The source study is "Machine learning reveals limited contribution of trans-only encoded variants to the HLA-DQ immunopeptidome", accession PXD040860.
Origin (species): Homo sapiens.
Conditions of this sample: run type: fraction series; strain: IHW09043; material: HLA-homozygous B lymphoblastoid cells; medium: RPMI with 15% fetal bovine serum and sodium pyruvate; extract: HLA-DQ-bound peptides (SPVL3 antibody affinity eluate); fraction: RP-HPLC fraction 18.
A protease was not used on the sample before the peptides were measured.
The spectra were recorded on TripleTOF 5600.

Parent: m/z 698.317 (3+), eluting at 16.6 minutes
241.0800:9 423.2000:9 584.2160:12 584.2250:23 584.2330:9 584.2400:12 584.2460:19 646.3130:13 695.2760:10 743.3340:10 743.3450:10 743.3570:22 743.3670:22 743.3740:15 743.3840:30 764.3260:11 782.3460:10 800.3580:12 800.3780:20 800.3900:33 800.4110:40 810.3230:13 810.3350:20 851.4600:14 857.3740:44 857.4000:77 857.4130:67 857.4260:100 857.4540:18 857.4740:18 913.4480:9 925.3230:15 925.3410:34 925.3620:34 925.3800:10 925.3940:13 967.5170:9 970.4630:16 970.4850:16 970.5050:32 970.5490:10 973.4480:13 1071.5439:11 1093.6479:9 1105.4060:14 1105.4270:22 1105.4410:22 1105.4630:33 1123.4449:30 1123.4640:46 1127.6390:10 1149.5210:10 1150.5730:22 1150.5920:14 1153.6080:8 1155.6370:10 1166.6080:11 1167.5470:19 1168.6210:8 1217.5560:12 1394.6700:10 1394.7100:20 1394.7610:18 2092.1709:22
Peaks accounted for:
y6+	646.3130
y7+ +P	743.3670
y8+ +G	800.3900
y9+ +G	857.4130
y10+ +L	970.5050
y11+ +T	1071.5439
b7+	810.3230
b8+ +D	925.3620
b10+ +PT	1123.4449
b19++	973.4480
y12-H2O+	1150.5920
y14-NH3+	1394.6700
b10-H2O+	1105.4410
int(PDQQD)	584.2330
Assignment: DPEPDQQDPTLGGPARAAEE 90%
Molecular formula: C86H133N25O36; Calculated mass: 2091.9345 Da; Matched intensity: 25%; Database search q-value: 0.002; Protein match: Signaling threshold-regulating transmembrane adapter 1 (SIT1, Q9Y3P8); Taxon: Homo sapiens; Neutral mass: 2091.929 Da